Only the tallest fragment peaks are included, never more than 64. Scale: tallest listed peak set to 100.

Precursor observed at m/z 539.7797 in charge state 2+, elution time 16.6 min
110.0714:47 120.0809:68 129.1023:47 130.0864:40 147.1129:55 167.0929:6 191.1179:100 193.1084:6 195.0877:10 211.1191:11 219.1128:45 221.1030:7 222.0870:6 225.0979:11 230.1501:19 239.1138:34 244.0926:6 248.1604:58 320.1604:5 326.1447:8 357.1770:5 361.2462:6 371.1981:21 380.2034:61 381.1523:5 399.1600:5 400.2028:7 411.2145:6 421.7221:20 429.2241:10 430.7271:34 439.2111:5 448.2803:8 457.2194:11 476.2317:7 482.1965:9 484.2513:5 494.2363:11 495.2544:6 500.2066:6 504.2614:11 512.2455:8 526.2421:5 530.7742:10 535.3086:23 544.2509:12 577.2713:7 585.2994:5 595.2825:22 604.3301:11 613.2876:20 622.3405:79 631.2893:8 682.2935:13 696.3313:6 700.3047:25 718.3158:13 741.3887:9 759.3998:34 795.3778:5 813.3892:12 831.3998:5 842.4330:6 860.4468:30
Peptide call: AFTHSSSLTK - 99%
Calculated mass: 1077.5455 Da
Error: -0.6 ppm
Neutral mass: 1077.545 Da
Residues the ladder does not order: none
Ions assigned:
* 147.1129 = y1
* 248.1604 = y2
* 361.2462 = y3
* 448.2803 = y4
* 535.3086 = y5
* 622.3405 = y6
* 759.3998 = y7
* 380.2034 = y7^2+
* 860.4468 = y8
* 430.7271 = y8^2+
* 504.2614 = y9^2+
* 219.1128 = b2
* 320.1604 = b3
* 457.2194 = b4
* 544.2509 = b5
* 631.2893 = b6
* 718.3158 = b7
* 831.3998 = b8
* 129.1023 = y1-H2O
* 130.0864 = y1-NH3
* 230.1501 = y2-H2O
* 604.3301 = y6-H2O
* 741.3887 = y7-H2O
* 371.1981 = y7-H2O^2+
* 842.4330 = y8-H2O
* 421.7221 = y8-H2O^2+
* 495.2544 = y9-H2O^2+
* 439.2111 = b4-H2O
* 526.2421 = b5-H2O
* 700.3047 = b7-H2O
* 813.3892 = b8-H2O
* 191.1179 = a2
* 429.2241 = a4
* 530.7742 = precursor-H2O^2+
* 211.1191 = int. TH-CO
* 221.1030 = int. TH-H2O
* 225.0979 = int. HS
* 239.1138 = int. TH
* 326.1447 = int. THS
* 399.1600 = int. HSSS
* 110.0714 = H immonium
* 120.0809 = F immonium

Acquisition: Sample details: run type: standard. Precursor fragmentation: HCD. The sample consists of synthetic peptides.